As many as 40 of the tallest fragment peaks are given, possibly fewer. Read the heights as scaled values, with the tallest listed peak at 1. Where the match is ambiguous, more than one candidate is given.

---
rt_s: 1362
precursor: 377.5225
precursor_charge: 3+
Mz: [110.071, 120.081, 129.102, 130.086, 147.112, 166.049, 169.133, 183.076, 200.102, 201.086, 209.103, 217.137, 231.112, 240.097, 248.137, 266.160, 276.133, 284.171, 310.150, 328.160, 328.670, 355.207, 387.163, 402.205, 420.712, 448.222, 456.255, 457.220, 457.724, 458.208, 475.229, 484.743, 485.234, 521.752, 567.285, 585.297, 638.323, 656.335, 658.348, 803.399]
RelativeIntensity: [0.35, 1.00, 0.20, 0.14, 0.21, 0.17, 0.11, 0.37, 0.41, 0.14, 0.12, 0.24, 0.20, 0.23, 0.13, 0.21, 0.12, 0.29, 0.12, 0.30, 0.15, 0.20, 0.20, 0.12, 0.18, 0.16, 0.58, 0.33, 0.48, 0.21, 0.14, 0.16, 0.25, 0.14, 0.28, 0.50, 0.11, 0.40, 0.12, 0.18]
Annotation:
* 110.071 = Imm-H
* 120.081 = Imm-F
* 129.102 = y(1)-18
* 130.086 = y(1)-17
* 147.112 = y(1)
* 183.076 = b(2)-17
* 200.102 = b(2)
* 201.086 = int. AE
* 209.103 = int. AH
* 248.137 = int. QF-28
* 266.160 = y(2)-18
* 276.133 = int. QF
* 284.171 = y(2)
* 310.150 = b(3)-18
* 328.160 = b(3)
* 328.670 = y(6)^2
* 355.207 = y(3)
* 402.205 = y(7)^2
* 456.255 = y(4)
* 457.220 = b(4)-18
* 457.724 = y(8)-17^2
* 475.229 = b(4)
* 521.752 = y(9)-17^2
* 567.285 = y(5)-18
* 585.297 = y(5)
* 638.323 = y(6)-18
* 656.335 = y(6)
* 803.399 = y(7)
Peptide candidates:
1) AQQFAETAHK: 99%
Formula: C49H75N15O16
Calculated mass: 1129.5516 Da
Error: -5.3 ppm
Matched intensity: 77%
Backbone bonds with an ion: 8 of 9
Protein's organism: Homo sapiens
Order not fixed by the main ion series: A1-Q2

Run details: Origin (species): Homo sapiens. Note that fragmentation was by HCD.